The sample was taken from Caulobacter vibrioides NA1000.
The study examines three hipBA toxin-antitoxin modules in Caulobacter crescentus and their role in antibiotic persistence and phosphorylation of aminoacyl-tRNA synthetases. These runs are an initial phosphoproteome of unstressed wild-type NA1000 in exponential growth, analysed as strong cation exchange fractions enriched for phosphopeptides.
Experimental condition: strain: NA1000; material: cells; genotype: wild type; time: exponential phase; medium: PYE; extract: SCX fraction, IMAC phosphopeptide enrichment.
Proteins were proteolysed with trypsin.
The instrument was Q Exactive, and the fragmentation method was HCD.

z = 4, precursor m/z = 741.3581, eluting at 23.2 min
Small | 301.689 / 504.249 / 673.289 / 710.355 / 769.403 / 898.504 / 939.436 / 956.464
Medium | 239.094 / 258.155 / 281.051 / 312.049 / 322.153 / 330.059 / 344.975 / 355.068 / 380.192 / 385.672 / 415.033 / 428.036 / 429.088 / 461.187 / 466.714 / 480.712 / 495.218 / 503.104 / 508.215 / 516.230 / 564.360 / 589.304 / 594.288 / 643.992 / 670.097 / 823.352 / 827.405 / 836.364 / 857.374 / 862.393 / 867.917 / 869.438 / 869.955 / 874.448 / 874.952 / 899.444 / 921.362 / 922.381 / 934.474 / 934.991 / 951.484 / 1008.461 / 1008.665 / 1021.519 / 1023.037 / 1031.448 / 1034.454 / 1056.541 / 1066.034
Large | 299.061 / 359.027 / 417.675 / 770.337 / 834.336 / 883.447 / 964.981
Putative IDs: {"[Formyl]-TLHDVNDHAPARPLSLYISPNDADM[Oxidation]R": "30%", "something unlisted": "70%"}
Annotated peaks:
mz,ion
322.153,y2
508.215,y4
834.336,y7
417.675,y7(2+)
921.362,y8
461.187,y8(2+)
1034.454,y9
380.192,b3
495.218,b4
594.288,b5
823.352,b7
480.712,b8(2+)
1031.448,b9
516.230,b9(2+)
883.447,b16(2+)
589.304,b16(3+)
964.981,b17(2+)
1021.519,b18(2+)
710.355,b19(3+)
258.155,y2-64
673.289,y6-64
770.337,y7-64
385.672,y7-64(2+)
857.374,y8-64
874.448,b16-18(2+)
874.952,b16-17(2+)
956.464,b17-17(2+)
1056.541,b19-17(2+)